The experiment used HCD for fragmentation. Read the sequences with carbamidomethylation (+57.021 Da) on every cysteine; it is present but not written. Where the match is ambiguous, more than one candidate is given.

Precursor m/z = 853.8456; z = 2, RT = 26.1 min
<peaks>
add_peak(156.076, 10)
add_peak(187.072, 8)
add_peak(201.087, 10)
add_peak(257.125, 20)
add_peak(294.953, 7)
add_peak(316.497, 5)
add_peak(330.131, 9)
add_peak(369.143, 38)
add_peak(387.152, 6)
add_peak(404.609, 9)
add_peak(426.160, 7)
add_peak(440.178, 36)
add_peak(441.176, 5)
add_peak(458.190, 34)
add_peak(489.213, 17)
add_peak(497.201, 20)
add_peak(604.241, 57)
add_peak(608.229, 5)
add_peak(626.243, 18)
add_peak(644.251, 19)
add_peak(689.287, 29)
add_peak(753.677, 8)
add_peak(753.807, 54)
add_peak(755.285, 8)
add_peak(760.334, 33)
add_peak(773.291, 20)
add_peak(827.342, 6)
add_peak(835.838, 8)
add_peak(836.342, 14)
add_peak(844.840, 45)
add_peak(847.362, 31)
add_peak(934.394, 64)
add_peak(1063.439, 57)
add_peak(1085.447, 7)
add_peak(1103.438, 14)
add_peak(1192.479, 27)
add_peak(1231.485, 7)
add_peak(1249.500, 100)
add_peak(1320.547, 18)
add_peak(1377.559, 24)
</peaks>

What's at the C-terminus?
Histidine, i.e. H.

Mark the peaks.
- 156.076: y1
- 187.072: EG internal
- 201.087: b2
- 257.125: y2
- 330.131: b3
- 369.143: b4-H2O
- 387.152: b4
- 440.178: b5-H2O
- 458.190: b5
- 489.213: y4
- 497.201: b6-H2O
- 604.241: y5
- 626.243: b7-H2O
- 644.251: b7
- 689.287: y14++
- 753.807: y15++
- 755.285: b8-H2O
- 760.334: y7
- 773.291: b8
- 844.840: precursor-H2O++
- 847.362: y8
- 934.394: y9
- 1063.439: y10
- 1085.447: b12-H2O
- 1103.438: b12
- 1192.479: y11
- 1231.485: y12-H2O
- 1249.500: y12
- 1320.547: y13
- 1377.559: y14

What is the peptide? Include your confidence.
#1 EAEGAGEESSGVDTMTH (99%)

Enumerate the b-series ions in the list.
b2, b3, b4, b5, b7, b8 and b12.

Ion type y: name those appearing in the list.
y1, y2, y4, y5, y7, y8, y9, y10, y11, y12, y13, y14 and y15.